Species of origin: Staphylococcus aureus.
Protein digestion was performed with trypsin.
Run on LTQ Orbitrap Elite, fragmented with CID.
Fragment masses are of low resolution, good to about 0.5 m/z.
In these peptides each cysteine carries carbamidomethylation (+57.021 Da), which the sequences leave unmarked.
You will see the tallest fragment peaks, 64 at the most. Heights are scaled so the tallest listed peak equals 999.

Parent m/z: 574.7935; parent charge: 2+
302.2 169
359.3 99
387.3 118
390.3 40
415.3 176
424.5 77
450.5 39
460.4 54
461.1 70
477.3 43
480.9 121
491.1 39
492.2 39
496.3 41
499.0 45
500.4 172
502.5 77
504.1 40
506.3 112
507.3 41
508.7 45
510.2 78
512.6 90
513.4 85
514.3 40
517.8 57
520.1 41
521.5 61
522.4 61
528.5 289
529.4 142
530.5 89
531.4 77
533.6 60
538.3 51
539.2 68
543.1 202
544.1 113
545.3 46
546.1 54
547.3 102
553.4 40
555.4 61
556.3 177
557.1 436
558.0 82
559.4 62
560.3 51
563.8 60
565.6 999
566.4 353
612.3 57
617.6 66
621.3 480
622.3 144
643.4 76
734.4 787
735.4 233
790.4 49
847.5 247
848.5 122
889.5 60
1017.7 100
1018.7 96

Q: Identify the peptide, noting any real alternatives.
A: MGLLLDM(ox)SPR (very high, 99%)

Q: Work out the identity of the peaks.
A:
m/z 302.2: b3
m/z 359.3: y3
m/z 387.3: a4
m/z 415.3: b4
m/z 480.9: y8++
m/z 500.4: y9-H2O++ or a5
m/z 506.3: y4
m/z 507.3: y4 isotope
m/z 528.5: b5
m/z 565.6: parent-H2O++
m/z 621.3: y5
m/z 622.3: y5 isotope
m/z 643.4: b6
m/z 734.4: y6
m/z 735.4: y6 isotope
m/z 790.4: b7
m/z 847.5: y7
m/z 848.5: y7 isotope
m/z 1017.7: y9